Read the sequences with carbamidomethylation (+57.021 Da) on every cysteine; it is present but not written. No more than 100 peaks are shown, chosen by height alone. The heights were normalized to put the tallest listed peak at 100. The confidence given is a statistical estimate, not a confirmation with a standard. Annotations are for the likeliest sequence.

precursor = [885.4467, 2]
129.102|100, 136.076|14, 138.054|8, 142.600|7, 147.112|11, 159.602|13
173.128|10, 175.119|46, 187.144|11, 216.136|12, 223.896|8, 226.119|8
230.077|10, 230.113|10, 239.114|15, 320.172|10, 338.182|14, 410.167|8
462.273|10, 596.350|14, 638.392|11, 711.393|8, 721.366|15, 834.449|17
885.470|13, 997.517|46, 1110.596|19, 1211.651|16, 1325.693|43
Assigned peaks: immonium Y = 136.08, y1+ = 175.12, internal SK = 216.14, b2+ = 230.08, y4+ = 462.27, y6+ = 721.37, y7+ = 834.45, y8+ = 997.52, y9+ = 1110.60, y10+ = 1211.65, y11+ = 1325.69
Likeliest peptide: DNSKNTLYLQMSSLR
Chance of being right: 99%
Mods: none
Elemental formula: C74H124N22O26S
Share of listed intensity explained: 47%
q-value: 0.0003
Protein: Immunoglobulin heavy variable 3-64D (IGHV3-64D, A0A0J9YX35)
Organism: Homo sapiens
Order not shown by the fragments: D1-N2, S3-K4, Q10-M11, S12-L14

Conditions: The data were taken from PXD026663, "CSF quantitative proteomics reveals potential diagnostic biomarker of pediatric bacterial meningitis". This one is from Homo sapiens. CSF 50 ul, RapigestSF denaturation, DTT reduction, IAM alkylation, overnight trypsin digestion, desalting; nanoLC (EASY-nLC 1000) Q Exactive Plus, 120 min gradient, DDA HCD. Sample conditions: material: cerebrospinal fluid. Enzyme used for proteolysis: trypsin. Charge deconvolution was applied to those fragments whose charge was readable.